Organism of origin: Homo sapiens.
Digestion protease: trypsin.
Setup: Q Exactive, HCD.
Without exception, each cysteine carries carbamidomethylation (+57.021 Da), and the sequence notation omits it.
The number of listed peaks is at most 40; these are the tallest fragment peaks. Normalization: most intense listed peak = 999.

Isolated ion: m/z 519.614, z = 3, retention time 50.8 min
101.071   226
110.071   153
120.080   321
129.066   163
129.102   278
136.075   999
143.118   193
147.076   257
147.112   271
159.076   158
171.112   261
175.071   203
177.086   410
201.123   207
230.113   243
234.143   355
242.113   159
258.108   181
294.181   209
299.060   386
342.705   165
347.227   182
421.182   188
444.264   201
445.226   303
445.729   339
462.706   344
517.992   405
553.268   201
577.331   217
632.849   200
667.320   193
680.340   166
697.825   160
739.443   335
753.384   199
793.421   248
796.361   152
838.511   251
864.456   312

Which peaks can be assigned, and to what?
147.112: y1+ +K, 234.143: y2+ +S, 347.227: y3+ +L, 739.443: y7+, 838.511: y8+ +V, 577.331: y11++ +DTV, 175.071: b2+ +SS, 129.102: y1-H2O+, 201.123: y4-NH3++, 632.849: y12-NH3++, 258.108: b3-H2O+, 147.076: a2+, 101.071: imm. Q, 110.071: imm. H

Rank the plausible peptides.
* SSTQDTVVALHALSK [firm]

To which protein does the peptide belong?
Alpha-2-macroglobulin (A2M, P01023), residues 1249 to 1263.